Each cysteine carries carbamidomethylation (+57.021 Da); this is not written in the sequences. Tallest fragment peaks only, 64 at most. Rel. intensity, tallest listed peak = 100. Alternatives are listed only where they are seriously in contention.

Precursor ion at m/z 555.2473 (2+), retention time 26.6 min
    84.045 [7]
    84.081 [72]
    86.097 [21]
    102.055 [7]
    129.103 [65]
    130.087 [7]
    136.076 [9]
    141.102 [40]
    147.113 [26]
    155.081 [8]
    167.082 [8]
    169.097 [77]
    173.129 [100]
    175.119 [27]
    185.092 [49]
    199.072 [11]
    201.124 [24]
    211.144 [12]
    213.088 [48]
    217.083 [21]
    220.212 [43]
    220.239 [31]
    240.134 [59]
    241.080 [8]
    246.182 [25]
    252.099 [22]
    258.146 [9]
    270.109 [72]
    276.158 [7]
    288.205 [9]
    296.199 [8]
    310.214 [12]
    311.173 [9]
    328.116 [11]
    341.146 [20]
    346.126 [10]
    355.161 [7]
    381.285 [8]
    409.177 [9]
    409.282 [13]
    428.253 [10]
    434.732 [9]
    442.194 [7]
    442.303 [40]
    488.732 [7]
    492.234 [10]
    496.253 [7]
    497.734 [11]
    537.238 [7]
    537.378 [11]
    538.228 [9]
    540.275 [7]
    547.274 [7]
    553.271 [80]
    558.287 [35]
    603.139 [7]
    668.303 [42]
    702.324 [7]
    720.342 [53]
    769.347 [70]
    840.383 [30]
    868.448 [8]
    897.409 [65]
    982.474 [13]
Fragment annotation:
y1 175.119
y4 496.253
y5 553.271
y6 668.303
y7 769.347
y8 840.383
y9 897.409
y10++ 497.734
b2 213.088
b3 270.109
b4 341.146
b5 442.194
y10-H2O++ 488.732
b3-H2O 252.099
a2 185.092
imm Y 136.076
Sequences that fit:
- DPGATDGGTYR (0.99)
Modified residues: none
Formula: C45H68N14O19
Mass error: +1.4 ppm
Matched intensity: 36%
Backbone bonds with an ion: 8 of 10
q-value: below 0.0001
Precursor neutral mass: 1108.480 Da
Order taken from the database: G8-Y10

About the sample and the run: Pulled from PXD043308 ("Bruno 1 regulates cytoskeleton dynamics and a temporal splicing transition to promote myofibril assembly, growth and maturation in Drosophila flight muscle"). Source species: Drosophila melanogaster. Sample conditions: material: flight muscle. Digestion protease: trypsin. Fragmentation: HCD; instrument: Q Exactive HF.